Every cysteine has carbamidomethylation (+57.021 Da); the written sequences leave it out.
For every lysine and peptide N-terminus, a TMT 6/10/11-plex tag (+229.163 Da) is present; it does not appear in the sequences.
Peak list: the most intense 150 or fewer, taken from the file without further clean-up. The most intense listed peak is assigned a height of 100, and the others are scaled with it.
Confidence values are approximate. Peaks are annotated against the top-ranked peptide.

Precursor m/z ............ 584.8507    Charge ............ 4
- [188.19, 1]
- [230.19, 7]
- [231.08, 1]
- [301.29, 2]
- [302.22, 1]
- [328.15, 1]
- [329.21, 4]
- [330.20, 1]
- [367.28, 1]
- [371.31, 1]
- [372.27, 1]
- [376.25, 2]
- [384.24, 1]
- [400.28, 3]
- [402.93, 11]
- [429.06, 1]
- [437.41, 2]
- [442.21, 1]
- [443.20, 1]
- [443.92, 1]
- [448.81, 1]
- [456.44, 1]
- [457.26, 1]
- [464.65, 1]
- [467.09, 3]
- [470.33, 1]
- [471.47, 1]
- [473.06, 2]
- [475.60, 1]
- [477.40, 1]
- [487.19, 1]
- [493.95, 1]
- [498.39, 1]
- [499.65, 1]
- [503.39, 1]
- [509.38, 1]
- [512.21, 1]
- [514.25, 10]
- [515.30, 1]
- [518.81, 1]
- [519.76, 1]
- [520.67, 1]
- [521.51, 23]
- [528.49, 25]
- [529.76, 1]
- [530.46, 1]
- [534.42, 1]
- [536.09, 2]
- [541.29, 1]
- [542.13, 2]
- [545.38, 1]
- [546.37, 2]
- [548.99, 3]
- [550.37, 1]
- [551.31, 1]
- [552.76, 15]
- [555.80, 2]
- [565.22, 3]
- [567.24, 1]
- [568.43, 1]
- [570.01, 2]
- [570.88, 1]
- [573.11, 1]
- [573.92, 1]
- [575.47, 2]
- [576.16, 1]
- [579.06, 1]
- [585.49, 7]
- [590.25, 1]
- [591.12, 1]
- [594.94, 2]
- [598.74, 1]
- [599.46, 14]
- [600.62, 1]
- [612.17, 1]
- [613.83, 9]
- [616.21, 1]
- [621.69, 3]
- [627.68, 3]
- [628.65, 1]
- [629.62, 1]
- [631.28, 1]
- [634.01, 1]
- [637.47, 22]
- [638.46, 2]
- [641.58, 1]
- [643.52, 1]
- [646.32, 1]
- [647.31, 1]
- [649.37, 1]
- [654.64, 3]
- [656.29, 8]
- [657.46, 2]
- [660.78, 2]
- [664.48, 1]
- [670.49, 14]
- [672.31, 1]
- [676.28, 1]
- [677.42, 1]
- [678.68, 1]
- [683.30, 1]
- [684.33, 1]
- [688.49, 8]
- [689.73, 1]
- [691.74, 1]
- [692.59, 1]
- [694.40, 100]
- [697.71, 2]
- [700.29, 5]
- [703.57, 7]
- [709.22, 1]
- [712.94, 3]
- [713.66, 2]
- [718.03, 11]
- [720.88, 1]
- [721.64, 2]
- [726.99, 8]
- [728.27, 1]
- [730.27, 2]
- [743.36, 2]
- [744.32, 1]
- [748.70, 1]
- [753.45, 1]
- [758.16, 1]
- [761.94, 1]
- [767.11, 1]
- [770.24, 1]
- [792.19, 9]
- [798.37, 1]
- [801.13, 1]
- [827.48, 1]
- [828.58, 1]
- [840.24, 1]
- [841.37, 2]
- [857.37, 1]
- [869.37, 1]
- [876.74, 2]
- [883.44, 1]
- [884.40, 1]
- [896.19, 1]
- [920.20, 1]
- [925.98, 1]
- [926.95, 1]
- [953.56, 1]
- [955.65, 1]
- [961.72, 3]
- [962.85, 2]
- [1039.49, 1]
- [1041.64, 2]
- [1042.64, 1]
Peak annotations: y3^2 = 402.93, y10^2 = 876.74, y14^3 = 670.49, b1 = 329.21, b2 = 400.28, b4 = 514.25, b6 = 656.29, b9^2 = 599.46, y4-H3PO4^2 = 437.41, y6-H3PO4 = 1041.64, y6-H3PO4^2 = 521.51, y13-H3PO4^3 = 613.83, y14-H3PO4^3 = 637.47, b12-H3PO4^2 = 718.03, a1 = 301.29, y9-H3PO4^3 or y8^3 = 528.49, y9-H3PO4^2 or y8^2 = 792.19, b4 13C = 515.30, b6 13C = 657.46, y6-H3PO4 13C = 1042.64
Peptide call: VAGGAAPSKPAS[Phospho]AKK
Posterior probability: 0.99
Modified residues: phosphorylation on S12 | Formula: C90[13C]16H183N22[15N]4O29P | Calculated mass: 2335.3800 Da | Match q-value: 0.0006 | Source protein: Nucleolar and coiled-body phosphoprotein 1 (NOLC1, Q14978) | Species: Homo sapiens | Neutral mass: 2335.374 Da | Residues the ladder does not order: P7-K9, P10-S12, A13-K15

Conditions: Sample from Homo sapiens. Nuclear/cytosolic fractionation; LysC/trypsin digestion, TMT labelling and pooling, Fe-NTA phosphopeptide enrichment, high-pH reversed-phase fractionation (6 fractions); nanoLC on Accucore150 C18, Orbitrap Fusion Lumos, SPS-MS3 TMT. Experimental condition: strain: HEK293T; material: cells; extract: phosphopeptide enrichment (Fe-NTA); fraction: 1. Protein digestion was performed with trypsin. Mass spectrometer: Orbitrap Fusion Lumos. Fragmentation method: CID. Low-resolution MS/MS; allow 0.5 m/z on fragment masses.